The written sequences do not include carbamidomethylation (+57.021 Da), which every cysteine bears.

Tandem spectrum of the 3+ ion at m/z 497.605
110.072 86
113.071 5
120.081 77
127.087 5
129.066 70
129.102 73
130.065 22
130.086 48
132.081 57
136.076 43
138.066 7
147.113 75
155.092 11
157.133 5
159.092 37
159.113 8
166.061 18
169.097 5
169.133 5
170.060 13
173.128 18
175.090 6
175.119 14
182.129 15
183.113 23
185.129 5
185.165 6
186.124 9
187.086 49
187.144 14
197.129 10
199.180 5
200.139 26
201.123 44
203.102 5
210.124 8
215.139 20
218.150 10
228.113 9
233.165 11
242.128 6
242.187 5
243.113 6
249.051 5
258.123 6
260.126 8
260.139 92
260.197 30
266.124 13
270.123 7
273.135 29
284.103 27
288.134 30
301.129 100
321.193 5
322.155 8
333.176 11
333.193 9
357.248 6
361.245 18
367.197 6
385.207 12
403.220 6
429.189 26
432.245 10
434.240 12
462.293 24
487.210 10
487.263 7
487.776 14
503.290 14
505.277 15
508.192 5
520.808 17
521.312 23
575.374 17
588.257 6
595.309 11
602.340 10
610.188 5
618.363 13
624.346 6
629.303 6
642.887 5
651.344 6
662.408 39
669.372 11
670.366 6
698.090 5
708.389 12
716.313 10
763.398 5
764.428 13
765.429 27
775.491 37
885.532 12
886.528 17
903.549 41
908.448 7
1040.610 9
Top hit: TWYHQLSLTTLK (firm)
PTMs: none
Calculated mass: 1489.7929 Da
Matched intensity: 43%
Bonds covered: 10 of 11
Precursor neutral mass: 1489.793 Da
Matched peaks: y1 147.11; y2 260.20; y3 361.25; y4 462.29; y5 575.37; y6 662.41; y7 775.49; y8 903.55; y9 1040.61; y9 2+ 520.81; y10 2+ 602.34; b2 288.13; b4 588.26; b5 716.31; y1-H2O 129.10; y1-NH3 130.09; y2-H2O 242.19; y8-H2O 885.53; y8-NH3 886.53; b2-H2O 270.12; a2 260.14; internal SLTT 403.22; internal YHQ 429.19; internal WYH 487.21; immonium H 110.07; immonium Y 136.08; immonium W 159.09
Probably co-isolated: QVFLATWK/2 at m/z 496.78, with y2 333.19; y3 434.24; y4 505.28; y5 618.36; y6 765.43

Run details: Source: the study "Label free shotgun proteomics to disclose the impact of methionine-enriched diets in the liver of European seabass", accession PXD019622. Source species: Dicentrarchus labrax. The sample: material: liver; time: 85 days of feeding. Proteolytic enzyme: trypsin. Instrument: Q Exactive.